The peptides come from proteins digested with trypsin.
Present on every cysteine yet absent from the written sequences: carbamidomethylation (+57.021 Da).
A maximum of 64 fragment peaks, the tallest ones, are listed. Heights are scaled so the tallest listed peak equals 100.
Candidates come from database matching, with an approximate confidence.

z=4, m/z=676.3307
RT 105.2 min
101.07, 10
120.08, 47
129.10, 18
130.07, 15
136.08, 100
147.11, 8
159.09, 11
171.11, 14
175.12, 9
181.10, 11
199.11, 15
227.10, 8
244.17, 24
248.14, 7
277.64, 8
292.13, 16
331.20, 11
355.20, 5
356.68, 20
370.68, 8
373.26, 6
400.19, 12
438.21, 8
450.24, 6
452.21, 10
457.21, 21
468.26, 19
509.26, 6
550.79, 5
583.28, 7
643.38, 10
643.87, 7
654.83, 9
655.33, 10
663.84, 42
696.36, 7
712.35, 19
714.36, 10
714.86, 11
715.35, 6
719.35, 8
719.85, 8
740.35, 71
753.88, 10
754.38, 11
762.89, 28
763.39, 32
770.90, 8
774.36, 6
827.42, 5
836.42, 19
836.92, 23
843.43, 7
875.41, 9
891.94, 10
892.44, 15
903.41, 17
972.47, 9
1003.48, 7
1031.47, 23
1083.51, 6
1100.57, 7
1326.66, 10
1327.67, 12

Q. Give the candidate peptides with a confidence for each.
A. ARGDGPWYQFPTPEKEFIDHSPK, secure

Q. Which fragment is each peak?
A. 136.08 (Imm-Y), 740.35 (b7), 120.08 (Imm-F), 663.84 (y11++), 763.39 (y13++ 13C), 762.89 (y13++), 244.17 (y2), 1031.47 (b9), 836.92 (y14++ 13C), 457.21 (b5), 712.35 (a7), 836.42 (y14++), 468.26 (y4), 129.10 (y1-H2O), 903.41 (b8), 292.13 (internal-YQ), 199.11 (internal-PT), 892.44 (y15-NH3++ 13C), 171.11 (internal-PT-CO), 1327.67 (y11 13C), 400.19 (b4), 159.09 (Imm-W), 331.20 (y3), 714.86 (y12++ 13C), 181.10 (internal-PT-H2O), 754.38 (y13-NH3++), 891.94 (y15-NH3++), 753.88 (y13-H2O++), 714.36 (y12++), 655.33 (y11-NH3++), 452.21 (b8++), 1326.66 (y11), 101.07 (Imm-Q), 654.83 (y11-H2O++), 875.41 (a8), 972.47 (y8), 227.10 (internal-PE), 277.64 (b6++), 370.68 (b7++), 147.11 (y1), 583.28 (y5), 843.43 (y7), 696.36 (y6), 1100.57 (y9), 1003.48 (a9), 450.24 (y4-H2O), 355.20 (internal-PEK), 550.79 (y9++), 827.42 (y14-H2O++)